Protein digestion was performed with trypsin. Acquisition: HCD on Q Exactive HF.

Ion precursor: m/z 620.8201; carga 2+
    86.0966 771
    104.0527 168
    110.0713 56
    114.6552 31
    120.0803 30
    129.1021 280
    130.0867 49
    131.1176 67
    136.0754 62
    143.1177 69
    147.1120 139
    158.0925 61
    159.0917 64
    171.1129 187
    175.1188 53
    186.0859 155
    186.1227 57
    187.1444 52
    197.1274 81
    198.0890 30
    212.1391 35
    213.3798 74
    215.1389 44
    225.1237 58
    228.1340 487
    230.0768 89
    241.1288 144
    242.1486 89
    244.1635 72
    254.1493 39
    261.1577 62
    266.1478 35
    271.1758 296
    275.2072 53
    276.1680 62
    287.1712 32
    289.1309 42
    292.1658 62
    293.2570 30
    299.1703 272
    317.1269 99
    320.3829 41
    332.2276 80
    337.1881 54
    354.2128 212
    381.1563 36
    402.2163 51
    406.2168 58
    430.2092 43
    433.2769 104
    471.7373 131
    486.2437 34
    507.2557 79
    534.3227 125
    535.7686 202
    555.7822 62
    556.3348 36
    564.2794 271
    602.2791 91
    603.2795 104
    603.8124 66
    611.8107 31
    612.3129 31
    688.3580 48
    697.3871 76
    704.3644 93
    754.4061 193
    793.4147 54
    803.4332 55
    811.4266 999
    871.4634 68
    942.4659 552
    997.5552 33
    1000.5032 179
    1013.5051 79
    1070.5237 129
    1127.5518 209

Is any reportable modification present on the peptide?
No, none to report.

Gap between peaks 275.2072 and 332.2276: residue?
The gap amounts to 57.0204; the matching residue is glycine (G) at residue mass 57.0215.

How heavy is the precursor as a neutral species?
1239.626 Da. Working: subtract the proton mass 1.00728 from the m/z, then multiply by 2.

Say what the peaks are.
86.0966  Imm-L/I
104.0527  Imm-M
129.1021  y1-H2O
130.0867  y1-NH3
136.0754  Imm-Y
143.1177  a2
147.1120  y1
171.1129  b2
186.0859  internal-GGA
186.1227  internal-GK
228.1340  b3
271.1758  a4
275.2072  y2
287.1712  internal-TGK
299.1703  b4
317.1269  internal-GGAM
332.2276  y3
402.2163  a5
406.2168  y8 2+
430.2092  b5
433.2769  y4
471.7373  y9 2+
507.2557  y10 2+
534.3227  y5
535.7686  y11 2+
564.2794  y12 2+
611.8107  precursor-H2O 2+
612.3129  precursor-NH3 2+
697.3871  y6
754.4061  y7
793.4147  y8-H2O
811.4266  y8
942.4659  y9
1013.5051  y10
1070.5237  y11
1127.5518  y12

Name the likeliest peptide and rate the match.
LGGAMGGYTTGKK
Conf.: near certain

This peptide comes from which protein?
2-amino-3-ketobutyrate coenzyme A ligase (kbl, A0ABY0UYA7, Maribacter dokdonensis), residues 246 to 258 (not unique: other genes encoding it, 1).

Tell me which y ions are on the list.
y1, y2, y3, y4, y5, y6, y7, y8, y9, y10, y11 and y12.

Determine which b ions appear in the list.
b2, b3, b4 and b5.